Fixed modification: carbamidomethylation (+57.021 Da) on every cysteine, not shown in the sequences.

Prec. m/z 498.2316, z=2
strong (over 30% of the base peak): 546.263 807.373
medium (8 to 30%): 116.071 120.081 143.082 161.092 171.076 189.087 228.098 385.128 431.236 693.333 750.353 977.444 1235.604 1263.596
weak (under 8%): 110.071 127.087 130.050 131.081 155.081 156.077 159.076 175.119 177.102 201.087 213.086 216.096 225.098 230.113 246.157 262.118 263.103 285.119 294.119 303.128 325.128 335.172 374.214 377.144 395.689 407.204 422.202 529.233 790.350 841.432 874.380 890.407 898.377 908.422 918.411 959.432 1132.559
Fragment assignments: 120.08: immonium F, 131.08: int(TG-CO), 159.08: int(TG), 161.09: a2, 171.08: b2-H2O, 175.12: y1, 189.09: b2, 216.10: int(TGG), 228.10: b3-H2O, 246.16: y2, 262.12: int(GGF), 263.10: int(FD), 285.12: b4-H2O, 303.13: b4, 374.21: y3, 377.14: int(GGFD), 431.24: y4, 529.23: y5-NH3, 546.26: y5, 693.33: y6, 750.35: y7, 790.35: y8-NH3, 807.37: y8, 890.41: y9-H2O, 908.42: y9
Best match: STGGFDGQAR, probability 99%
Modifications: none | Monoisotopic mass: 994.4468 Da | Mass error: +1.8 ppm | Share of listed intensity explained: 66% | Source protein: RNA-binding protein 14 (RBM14, Q96PK6) | Neutral mass: 994.449 Da

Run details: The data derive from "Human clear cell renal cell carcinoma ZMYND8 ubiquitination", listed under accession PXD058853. organism=Homo sapiens. Experimental condition: strain: HEK293T; material: cell lysate immunoprecipitate; genotype: overexpression of tagged ZMYND8, ubiquitin and SPOP. Protein cleavage by trypsin. The instrument in this experiment was LTQ Orbitrap Elite. Note that fragments of known charge are reported as if singly charged.